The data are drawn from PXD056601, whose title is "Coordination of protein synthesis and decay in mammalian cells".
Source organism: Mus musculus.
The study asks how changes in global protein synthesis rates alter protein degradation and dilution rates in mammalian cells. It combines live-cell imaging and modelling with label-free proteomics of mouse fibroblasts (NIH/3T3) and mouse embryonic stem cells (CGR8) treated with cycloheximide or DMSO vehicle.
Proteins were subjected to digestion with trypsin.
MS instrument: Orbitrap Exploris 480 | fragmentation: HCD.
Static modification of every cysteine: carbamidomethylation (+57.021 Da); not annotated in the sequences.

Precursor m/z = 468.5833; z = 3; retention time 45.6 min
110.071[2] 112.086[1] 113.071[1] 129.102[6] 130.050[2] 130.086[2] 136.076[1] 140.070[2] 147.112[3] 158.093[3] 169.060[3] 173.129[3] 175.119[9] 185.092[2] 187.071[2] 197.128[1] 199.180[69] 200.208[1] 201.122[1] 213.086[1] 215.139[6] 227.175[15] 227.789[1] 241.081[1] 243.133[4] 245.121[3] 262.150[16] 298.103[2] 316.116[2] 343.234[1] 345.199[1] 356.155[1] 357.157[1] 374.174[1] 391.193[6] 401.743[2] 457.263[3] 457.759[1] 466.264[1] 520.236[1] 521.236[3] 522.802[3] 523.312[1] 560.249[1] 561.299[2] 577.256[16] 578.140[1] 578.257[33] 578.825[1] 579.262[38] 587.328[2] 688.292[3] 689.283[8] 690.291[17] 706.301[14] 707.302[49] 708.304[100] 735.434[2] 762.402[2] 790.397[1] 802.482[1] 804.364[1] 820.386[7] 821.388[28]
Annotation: y1 175.119, y4 561.299, y5²⁺ 345.199, y6 802.482, y6²⁺ 401.743, y7²⁺ 466.264, y8²⁺ 522.802, y9²⁺ 587.328, y1-NH3 158.093, y7-H2O²⁺ 457.263, b2-H2O 213.086, imm R-NH3 112.086
Peptide: ETELELKEKER [90%]
Monoisotopic mass: 1402.7304 Da
Explained intensity: 6%
Bond coverage: 7 of 10
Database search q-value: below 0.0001
Protein match: Septin-8 (Septin8, Q8CHH9)
Taxon: Mus musculus
Residues the ladder does not order: E1-T2, E8-E10